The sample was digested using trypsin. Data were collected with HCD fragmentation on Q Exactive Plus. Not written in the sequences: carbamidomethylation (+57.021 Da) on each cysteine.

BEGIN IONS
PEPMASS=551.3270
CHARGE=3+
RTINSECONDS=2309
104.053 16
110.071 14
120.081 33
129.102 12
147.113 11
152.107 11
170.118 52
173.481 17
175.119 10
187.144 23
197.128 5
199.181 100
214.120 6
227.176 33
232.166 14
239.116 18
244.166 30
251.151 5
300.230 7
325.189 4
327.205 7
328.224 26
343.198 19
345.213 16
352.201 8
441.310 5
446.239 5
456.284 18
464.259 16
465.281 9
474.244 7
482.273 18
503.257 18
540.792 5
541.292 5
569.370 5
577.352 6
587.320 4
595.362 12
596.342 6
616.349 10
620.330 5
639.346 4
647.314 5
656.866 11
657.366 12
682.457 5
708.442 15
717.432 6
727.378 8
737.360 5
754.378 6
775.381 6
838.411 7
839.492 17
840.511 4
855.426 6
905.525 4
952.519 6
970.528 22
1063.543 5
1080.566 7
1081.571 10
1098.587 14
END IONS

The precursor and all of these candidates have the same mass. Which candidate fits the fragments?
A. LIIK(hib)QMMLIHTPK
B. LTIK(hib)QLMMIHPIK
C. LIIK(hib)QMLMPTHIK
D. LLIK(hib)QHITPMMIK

Result: A, LIIK(hib)QMMLIHTPK.

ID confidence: 0.90
Peak assignments:
y1	147.113
y2	244.166
y3	345.213
y4	482.273
y5	595.362
y6	708.442
y7	839.492
y8	970.528
y9	1098.587
y10^2	656.866
b2	227.176
b5	682.457
y1-H2O	129.102
y3-H2O	327.205
y4-H2O	464.259
y5-H2O	577.352
y8-H2O	952.519
y9-H2O	1080.566
y9-NH3	1081.571
y9-H2O^2	540.792
y9-NH3^2	541.292
a2	199.181
int. HT	239.116
int. IH	251.151
int. IK(hib)-CO	300.230
int. IK(hib)	328.224
int. K(hib)Q	343.198
int. IHT	352.201
int. IIK(hib)	441.310
int. IK(hib)Q	456.284
int. LIHT	465.281
int. K(hib)QM	474.244
int. IIK(hib)Q	569.370
imm. M	104.053
imm. H	110.071
y10^2 iso1	657.366